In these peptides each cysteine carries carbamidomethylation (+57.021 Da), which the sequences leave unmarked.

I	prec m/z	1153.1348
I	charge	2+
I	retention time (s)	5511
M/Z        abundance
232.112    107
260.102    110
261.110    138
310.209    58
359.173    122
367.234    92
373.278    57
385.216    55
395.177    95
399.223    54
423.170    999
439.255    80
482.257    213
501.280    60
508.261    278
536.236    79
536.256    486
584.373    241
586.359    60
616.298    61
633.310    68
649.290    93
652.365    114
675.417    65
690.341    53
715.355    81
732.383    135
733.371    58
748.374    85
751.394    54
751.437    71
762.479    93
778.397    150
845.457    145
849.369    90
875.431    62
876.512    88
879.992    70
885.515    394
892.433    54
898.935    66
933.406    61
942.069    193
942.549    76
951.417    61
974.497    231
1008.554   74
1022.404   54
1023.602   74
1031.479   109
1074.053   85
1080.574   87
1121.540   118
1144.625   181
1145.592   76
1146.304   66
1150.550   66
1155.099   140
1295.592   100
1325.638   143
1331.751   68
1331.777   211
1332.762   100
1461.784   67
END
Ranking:
* CVYLPVLEPLLHEASPNILK (confident)
PTMs: only the fixed ones; Elemental formula: C107H173N25O29S; Precursor mass error: -0.1 ppm; Neutral mass: 2304.255 Da; Order not fixed by the main ion series: C1-V2, P9-L11, H12-S15, P16-N17, I18-K20
Fragment assignments:
mz,ion
423.170,b3+
536.256,b4+
885.515,y16++
508.261,a4+
584.373,y5+
974.497,b8+
1331.777,y12+
942.069,y17++
1144.625,p-NH3++
845.457,b7+
732.383,b6+
260.102,b2+
232.112,a2+
395.177,a3+
876.512,y16-H2O++
439.255,int(PVLE)
1008.554,y9+
1023.602,y18++
633.310,b5+
373.278,y3+

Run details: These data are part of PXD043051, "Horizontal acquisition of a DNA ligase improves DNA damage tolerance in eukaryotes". The sample under study is from Adineta vaga. Experimental condition: material: whole animal soluble protein extract. The enzyme used for digestion was trypsin. Acquisition was done on timsTOF Pro.